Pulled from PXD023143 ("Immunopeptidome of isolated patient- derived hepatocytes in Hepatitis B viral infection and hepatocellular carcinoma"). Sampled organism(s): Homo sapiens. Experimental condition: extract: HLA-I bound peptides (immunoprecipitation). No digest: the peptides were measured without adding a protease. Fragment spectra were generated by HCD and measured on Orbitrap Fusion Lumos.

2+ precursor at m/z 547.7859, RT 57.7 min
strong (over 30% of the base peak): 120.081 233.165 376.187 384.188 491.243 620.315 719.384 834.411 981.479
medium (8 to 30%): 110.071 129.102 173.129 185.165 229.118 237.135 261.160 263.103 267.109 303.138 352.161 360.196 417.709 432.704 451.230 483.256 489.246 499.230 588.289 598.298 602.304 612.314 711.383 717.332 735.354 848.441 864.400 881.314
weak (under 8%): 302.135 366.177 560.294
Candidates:
#1 IFDVHVHEV (confidence 99%)
Modified residues: none
Theoretical neutral mass: 1093.5556 Da
Error: +1.5 ppm
Explained intensity: 81%
Bond coverage: 8 of 8
Protein: Plexin-B2 (PLXNB2, O15031)
Protein positions: 1699-1707
Taxon: Homo sapiens
Neutral mass: 1093.557 Da
Residues the ladder does not order: none
Assigned peaks: imm H (110.071), imm F (120.081), y2-18 (229.118), a2 (233.165), internal VH (237.135), b2 (261.160), internal FD (263.103), internal HE (267.109), internal DVH (352.161), y6(2+) (360.196), y3-18 (366.177), b3 (376.187), y3 (384.188), y7(2+) (417.709), internal DVHV (451.230), y4 (483.256), b8(2+) (489.246), y8(2+) (491.243), internal FDVH (499.230), y5-18 (602.304), b5 (612.314), y5 (620.315), b6 (711.383), y6 (719.384), y7 (834.411), b7 (848.441), y8 (981.479)